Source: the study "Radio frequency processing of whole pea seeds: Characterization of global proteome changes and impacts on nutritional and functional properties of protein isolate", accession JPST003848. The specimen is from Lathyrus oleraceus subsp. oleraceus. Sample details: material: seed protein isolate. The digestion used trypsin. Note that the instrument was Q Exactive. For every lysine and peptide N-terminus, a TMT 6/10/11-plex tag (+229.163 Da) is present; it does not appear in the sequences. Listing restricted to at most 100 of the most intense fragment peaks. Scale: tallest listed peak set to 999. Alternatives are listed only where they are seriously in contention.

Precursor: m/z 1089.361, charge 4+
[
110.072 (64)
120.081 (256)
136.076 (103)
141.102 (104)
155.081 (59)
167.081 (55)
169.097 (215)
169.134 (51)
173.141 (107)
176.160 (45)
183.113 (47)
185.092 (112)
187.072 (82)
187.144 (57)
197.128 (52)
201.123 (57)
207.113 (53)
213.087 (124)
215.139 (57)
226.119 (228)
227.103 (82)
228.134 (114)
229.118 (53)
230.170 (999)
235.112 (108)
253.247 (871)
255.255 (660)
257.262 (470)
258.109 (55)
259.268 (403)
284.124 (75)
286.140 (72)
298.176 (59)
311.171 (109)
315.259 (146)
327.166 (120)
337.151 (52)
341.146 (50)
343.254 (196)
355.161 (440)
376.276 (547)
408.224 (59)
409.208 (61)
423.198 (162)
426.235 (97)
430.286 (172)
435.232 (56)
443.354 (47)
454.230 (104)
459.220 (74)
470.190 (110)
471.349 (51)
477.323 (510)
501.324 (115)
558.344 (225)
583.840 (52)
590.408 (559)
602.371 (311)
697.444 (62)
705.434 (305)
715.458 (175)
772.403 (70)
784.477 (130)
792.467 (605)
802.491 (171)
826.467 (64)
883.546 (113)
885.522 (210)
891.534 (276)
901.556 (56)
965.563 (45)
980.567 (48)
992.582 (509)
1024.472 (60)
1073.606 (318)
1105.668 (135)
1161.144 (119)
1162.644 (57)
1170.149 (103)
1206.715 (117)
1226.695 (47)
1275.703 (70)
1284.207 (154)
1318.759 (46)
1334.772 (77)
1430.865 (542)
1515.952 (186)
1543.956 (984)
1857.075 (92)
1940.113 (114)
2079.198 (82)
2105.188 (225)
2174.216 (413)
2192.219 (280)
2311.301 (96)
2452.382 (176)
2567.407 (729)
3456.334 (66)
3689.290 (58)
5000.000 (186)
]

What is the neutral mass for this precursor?
4353.415 Da, where the mass equals 4 times (m/z − 1.00728).

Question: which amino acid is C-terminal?
Lysine, symbol K.

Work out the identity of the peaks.
y1 at 376.276; y2 at 477.323; y3 at 590.408; y4 at 705.434; y5 at 792.467; y6 at 891.534; y7 at 992.582; y8 at 1105.668; y9 at 1206.715; y10 at 1334.772; b1 at 343.254; b2 at 430.286; b3 at 501.324; b4 at 602.371; b5 at 715.458; b6 at 802.491; b7 at 901.556; b9 at 1073.606; b10 at 1430.865; b11 at 1543.956; b13++ at 885.522; b14 at 1857.075; b16 at 2105.188; b17 at 2192.219; b18++ at 1170.149; b19 at 2452.382; b19++ at 1226.695; b20 at 2567.407; b20++ at 1284.207; b5-H2O at 697.444; b6-H2O at 784.477; b7-H2O at 883.546; b15-H2O at 1940.113; b17-H2O at 2174.216; b18-H2O++ at 1161.144; b20-NH3++ at 1275.703; a1 at 315.259; a11 at 1515.952; internal PA-CO at 141.102; internal PA at 169.097; internal IS-H2O at 183.113; internal DP-CO at 185.092; internal GE at 187.072; internal TI-CO at 187.144; internal TI-H2O at 197.128; internal IS at 201.123; internal DP at 213.087; internal TI at 215.139; internal PAG at 226.119; internal PE at 227.103; internal VQ at 228.134; internal LD at 229.118; internal AGE at 258.109; internal DPA at 284.124; internal GEV at 286.140; internal DPAG at 341.146; internal PAGE at 355.161; internal KL-CO at 443.354; internal PAGEV at 454.230; internal KL at 471.349; immonium F at 120.081; tag ion at 230.170

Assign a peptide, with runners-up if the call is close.
ISATISVGDKLPESTFSFLDPAGEVQTITVSDLTK
Probability correct: 90%
Next best: none

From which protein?
Glutaredoxin-dependent peroxiredoxin (KIW84_031438, A0A9D5AXF8, Pisum sativum), residues 53 to 87.